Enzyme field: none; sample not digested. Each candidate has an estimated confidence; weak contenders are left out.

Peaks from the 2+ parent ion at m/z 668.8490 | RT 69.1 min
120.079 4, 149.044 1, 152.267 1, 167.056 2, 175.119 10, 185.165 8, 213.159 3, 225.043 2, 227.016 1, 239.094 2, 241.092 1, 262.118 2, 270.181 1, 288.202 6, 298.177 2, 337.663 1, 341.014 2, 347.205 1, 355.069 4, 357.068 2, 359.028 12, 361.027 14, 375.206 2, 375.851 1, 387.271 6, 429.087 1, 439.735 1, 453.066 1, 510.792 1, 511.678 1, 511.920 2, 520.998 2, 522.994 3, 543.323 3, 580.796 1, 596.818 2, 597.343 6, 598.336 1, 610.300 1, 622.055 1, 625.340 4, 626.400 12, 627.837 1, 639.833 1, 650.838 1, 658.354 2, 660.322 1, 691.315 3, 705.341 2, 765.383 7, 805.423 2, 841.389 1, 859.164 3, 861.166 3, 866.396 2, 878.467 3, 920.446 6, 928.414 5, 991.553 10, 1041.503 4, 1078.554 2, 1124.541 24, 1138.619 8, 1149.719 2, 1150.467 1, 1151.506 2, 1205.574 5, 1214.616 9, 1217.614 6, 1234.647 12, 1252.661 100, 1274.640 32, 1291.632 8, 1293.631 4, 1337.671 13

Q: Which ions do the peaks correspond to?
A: 288.202 -> y2 +RL | 543.323 -> y5 +GTP | 658.354 -> y6 +D | 805.423 -> y7 +F | 920.446 -> y8 +D | 1124.541 -> y10 +GF | 213.159 -> b2 +IV | 270.181 -> b3 +G | 1205.574 -> b11 | 185.165 -> a2 | 120.079 -> imm F

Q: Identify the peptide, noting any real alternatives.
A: IVGFDFDGTPRL
Confidence: 99%

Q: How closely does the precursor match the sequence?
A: We calculate m/z 668.8484, so the error is +0.9 ppm.

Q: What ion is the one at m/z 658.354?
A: Ion y6 is the peak at m/z 658.354: the last 6 residues (DGTPRL), charge 1+.

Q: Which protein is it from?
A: Proteasome subunit alpha type-7 (PSMA7, O14818), residues 133 to 144.